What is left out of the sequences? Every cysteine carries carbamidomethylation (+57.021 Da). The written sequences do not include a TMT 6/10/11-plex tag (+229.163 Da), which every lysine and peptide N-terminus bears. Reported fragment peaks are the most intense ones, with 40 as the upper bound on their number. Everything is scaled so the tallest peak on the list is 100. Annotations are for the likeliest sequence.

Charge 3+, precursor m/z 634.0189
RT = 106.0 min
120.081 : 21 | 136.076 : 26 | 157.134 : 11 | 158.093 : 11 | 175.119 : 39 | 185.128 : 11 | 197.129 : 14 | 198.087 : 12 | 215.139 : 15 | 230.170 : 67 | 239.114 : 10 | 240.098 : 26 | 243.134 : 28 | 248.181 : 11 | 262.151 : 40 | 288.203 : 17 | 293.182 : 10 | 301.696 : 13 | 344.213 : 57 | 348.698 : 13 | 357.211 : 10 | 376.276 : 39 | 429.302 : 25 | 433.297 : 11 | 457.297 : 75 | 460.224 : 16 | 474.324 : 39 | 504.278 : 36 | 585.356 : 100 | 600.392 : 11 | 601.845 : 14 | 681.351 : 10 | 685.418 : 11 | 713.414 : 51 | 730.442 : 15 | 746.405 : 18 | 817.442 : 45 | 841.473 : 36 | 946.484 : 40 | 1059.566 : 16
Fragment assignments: internal AL-CO (157.134), y(1)-NH3 (158.093), y(1) (175.119), internal AL (185.128), internal LE-CO (215.139), intact tag (230.170), internal LE (243.134), y(2) (262.151), b(1) (344.213), a(2) (429.302), b(2) (457.297), y(4) (504.278), b(3) (585.356), a(4) (685.418), b(4) (713.414), y(6) (746.405), y(7) (817.442), b(5) (841.473), y(8) (946.484), y(9) (1059.566)
Potential peptides:
  NLQQQLEALELESR [99%]
PTMs: only the fixed ones
Calculated monoisotopic mass: 1899.0264 Da
Precursor error: +4.4 ppm
Share of listed intensity explained: 69%
Protein's organism: Mus musculus
Observed mass: 1899.035 Da

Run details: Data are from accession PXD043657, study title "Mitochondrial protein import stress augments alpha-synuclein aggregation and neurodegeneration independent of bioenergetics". The sample comes from Mus musculus. Experimental condition: material: spinal cord, Triton X-100 insoluble fraction; extract: 0.5% Triton X-100 insoluble fraction. Protein cleavage by trypsin. MS used: Orbitrap Fusion Lumos.